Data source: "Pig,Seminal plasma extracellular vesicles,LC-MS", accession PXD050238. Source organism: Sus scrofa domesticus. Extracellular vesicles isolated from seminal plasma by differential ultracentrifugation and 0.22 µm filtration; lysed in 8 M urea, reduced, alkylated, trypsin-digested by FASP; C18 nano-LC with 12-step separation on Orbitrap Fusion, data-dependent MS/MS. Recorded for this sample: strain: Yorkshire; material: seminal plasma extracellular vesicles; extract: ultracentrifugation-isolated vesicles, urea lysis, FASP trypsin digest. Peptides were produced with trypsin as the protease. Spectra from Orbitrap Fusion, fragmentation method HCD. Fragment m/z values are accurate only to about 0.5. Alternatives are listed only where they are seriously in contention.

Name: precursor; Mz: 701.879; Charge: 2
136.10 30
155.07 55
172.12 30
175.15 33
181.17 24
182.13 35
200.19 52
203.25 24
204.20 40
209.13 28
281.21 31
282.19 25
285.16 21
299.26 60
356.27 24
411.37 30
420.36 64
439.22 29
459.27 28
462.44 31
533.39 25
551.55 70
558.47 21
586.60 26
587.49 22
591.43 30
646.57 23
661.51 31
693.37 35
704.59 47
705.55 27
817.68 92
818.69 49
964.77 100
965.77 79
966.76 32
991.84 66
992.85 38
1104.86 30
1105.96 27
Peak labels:
204.20 → y2 +GK
420.36 → y4 +SE
533.39 → y5 +I
646.57 → y6 +L
1104.86 → y10
200.19 → b2 +QA
299.26 → b3 +V
182.13 → b2-H2O
281.21 → b3-H2O
172.12 → a2
Possible peptides:
1. QAVISEELISEGK, probability 99%
Chemical formula: C60H103N15O23
Calculated mass: 1401.7351 Da
Bond coverage: 6 of 12
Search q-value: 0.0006
Neutral mass: 1401.743 Da
Order taken from the database: Q1-A2, I4-E7, S10-E11, G12-K13